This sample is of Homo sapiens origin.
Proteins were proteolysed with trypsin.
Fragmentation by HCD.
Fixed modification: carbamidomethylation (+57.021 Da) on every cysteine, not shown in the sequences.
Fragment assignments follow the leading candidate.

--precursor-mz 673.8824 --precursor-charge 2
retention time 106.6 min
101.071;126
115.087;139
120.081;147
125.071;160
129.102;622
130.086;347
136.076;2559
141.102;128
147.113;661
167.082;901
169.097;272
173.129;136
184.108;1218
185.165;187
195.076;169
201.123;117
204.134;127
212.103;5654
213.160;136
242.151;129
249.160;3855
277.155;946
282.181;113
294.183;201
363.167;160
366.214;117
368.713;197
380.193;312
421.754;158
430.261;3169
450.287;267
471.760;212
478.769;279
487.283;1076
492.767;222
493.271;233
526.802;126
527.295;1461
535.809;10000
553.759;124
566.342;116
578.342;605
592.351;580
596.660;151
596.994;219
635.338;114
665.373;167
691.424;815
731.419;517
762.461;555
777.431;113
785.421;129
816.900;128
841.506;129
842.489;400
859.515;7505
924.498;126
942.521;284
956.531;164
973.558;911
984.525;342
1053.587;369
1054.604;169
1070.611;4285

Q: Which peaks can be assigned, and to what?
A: 101.071 (imm. Q), 120.081 (imm. F), 129.102 (y_1-H2O), 130.086 (y_1-NH3), 136.076 (imm. Y), 141.102 (int. PA-CO), 147.113 (y_1), 169.097 (int. PA), 184.108 (int. PN-CO), 212.103 (int. PN), 242.151 (int. LQ), 249.160 (a_2), 277.155 (b_2), 282.181 (int. PAL), 294.183 (y_2), 380.193 (int. PNPA), 430.261 (y_7++), 450.287 (y_3), 478.769 (y_8-NH3++), 487.283 (y_8++), 527.295 (b_9++), 535.809 (y_9++), 566.342 (int. PALQR), 578.342 (y_4), 592.351 (y_10++), 665.373 (p-NH3++), 691.424 (y_5), 762.461 (y_6), 842.489 (y_7-NH3), 859.515 (y_7), 956.531 (y_8-NH3), 973.558 (y_8), 1053.587 (b_9), 1070.611 (y_9)

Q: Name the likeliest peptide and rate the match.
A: YLPNPALQRFK
Confidence: very high, 99%

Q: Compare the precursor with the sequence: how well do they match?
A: Theory gives m/z 673.8826; the error is then -0.3 ppm.

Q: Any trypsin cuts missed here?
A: The sequence shows 1: after R9.